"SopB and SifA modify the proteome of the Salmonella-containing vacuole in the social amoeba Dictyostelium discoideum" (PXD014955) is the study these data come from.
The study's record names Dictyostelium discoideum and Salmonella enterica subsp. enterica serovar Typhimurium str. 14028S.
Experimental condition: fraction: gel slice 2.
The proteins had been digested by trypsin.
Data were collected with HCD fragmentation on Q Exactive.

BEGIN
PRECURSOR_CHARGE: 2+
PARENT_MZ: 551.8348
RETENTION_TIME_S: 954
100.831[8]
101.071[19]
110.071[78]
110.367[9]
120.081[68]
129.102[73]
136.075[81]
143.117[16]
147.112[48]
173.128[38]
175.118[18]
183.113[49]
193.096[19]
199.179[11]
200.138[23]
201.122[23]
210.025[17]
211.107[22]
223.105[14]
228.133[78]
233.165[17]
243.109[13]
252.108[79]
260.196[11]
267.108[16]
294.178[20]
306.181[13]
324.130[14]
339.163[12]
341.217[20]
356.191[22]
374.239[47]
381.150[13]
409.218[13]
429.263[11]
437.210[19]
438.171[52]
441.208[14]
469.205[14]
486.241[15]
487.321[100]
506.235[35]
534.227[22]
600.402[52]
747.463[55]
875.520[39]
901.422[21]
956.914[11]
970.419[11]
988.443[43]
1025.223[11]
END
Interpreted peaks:
| m/z | ion |
|---|---|
| 101.071 | Imm-Q |
| 120.081 | Imm-F |
| 129.102 | y1-H2O |
| 147.112 | y1 |
| 200.138 | a2 |
| 211.107 | b2-NH3 |
| 228.133 | b2 |
| 260.196 | y2 |
| 339.163 | b3-NH3 |
| 341.217 | internal-IIN |
| 356.191 | b3 |
| 374.239 | y3 |
| 487.321 | y4 |
| 600.402 | y5 |
| 747.463 | y6 |
| 875.520 | y7 |
Rank 1: LNQFIINLK
Match probability: 0.99
Elemental formula: C52H87N13O13 | Monoisotopic mass: 1101.6546 Da | Error: +0.4 ppm | Bond coverage: 7 of 8 | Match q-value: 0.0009 | Source protein: Nucleolar pre-ribosomal-associated protein 1 C-terminal domain-containing protein (DDB_G0283013, Q54RN6) | Position in protein: 526-534 | Organism: Dictyostelium discoideum | Measured neutral mass: 1101.655 Da | Order taken from the database: L1-N2